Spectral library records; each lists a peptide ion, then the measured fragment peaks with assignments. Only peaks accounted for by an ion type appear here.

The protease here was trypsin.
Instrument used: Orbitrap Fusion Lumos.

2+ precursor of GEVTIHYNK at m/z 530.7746
110.07	18	imm(H)
129.10	22	y1-H2O
130.09	9	y1-NH3
147.11	22	y1
159.08	50	a2
187.07	70	b2
261.16	17	y2
286.14	16	b3
352.20	25	internal TIH
369.18	13	b4-H2O
387.19	12	b4
414.21	6	internal IHY
424.22	34	y3
515.26	12	internal TIHY
543.27	7	y4-H2O
544.25	8	y4-NH3
561.28	64	y4
674.36	36	y5
758.38	7	y6-NH3
775.41	100	y6
874.48	66	y7
985.51	9	y8-H2O
Estimated confidence: 99%

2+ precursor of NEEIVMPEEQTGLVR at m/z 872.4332
102.05	3	imm(E)
175.12	6	y1
213.16	1	internal IV
215.14	3	internal EI-CO
216.10	6	a2
226.08	5	b2-H2O
227.07	3	b2-NH3
227.10	1	internal PE
243.13	3	internal EI
244.09	34	b2
259.09	3	internal EE
274.19	1	y2
342.20	2	internal EIV
354.17	2	internal EEI-H2O
355.12	3	b3-H2O
356.10	5	b3-NH3
356.15	1	internal PEE
372.18	2	internal EEI
373.13	54	b3
444.29	2	y4
458.22	2	a4
468.21	1	b4-H2O
469.19	3	b4-NH3
484.20	2	internal PEEQ
486.22	21	b4
545.34	2	y5
557.29	1	a5
567.27	3	b5-H2O
585.29	6	b5
673.40	6	y6
802.44	9	y7
931.48	3	y8
1010.52	1	y9-H2O
1011.51	4	y9-NH3
1028.54	100	y9
1159.58	47	y10
1258.64	39	y11
1371.73	10	y12
1500.77	3	y13
Estimated confidence: 99%